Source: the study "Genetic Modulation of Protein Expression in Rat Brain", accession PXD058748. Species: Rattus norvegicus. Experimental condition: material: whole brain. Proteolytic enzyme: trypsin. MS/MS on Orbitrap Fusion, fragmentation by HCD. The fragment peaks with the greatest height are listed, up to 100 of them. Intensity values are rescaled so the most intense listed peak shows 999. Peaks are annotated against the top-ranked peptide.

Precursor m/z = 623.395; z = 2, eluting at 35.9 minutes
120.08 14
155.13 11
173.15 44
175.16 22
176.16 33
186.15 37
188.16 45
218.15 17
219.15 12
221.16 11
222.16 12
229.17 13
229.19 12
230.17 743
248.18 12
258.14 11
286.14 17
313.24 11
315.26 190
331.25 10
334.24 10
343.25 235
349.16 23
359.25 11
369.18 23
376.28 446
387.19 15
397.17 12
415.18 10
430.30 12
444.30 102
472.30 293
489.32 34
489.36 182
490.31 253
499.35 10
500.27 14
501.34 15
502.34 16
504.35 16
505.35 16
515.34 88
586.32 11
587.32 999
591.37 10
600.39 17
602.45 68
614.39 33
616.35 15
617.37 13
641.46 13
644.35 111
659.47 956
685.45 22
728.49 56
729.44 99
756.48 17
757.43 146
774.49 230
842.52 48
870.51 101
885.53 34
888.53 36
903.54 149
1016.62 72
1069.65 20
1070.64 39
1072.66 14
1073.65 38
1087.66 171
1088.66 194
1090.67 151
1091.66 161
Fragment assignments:
| m/z | ion |
|---|---|
| 230.17 | intact tag |
| 286.14 | internal DGL |
| 315.26 | a1 |
| 343.25 | b1 |
| 359.25 | y1-17 |
| 376.28 | y1 |
| 415.18 | internal EDGL |
| 444.30 | a2 |
| 472.30 | b2 |
| 489.36 | y2 |
| 587.32 | b3 |
| 602.45 | y3 |
| 614.39 | precursor-18^2 |
| 616.35 | a4 |
| 641.46 | y4-18 |
| 644.35 | b4 |
| 659.47 | y4 |
| 729.44 | a5 |
| 756.48 | y5-18 |
| 757.43 | b5 |
| 774.49 | y5 |
| 842.52 | a6 |
| 870.51 | b6 |
| 885.53 | y6-18 |
| 903.54 | y6 |
Candidates:
  (+229.16)-LEDGLLK(+229.16), probability 45%
  (+229.16)-LEDLGLK(+229.16), probability 30%
Measured neutral mass: 1244.775 Da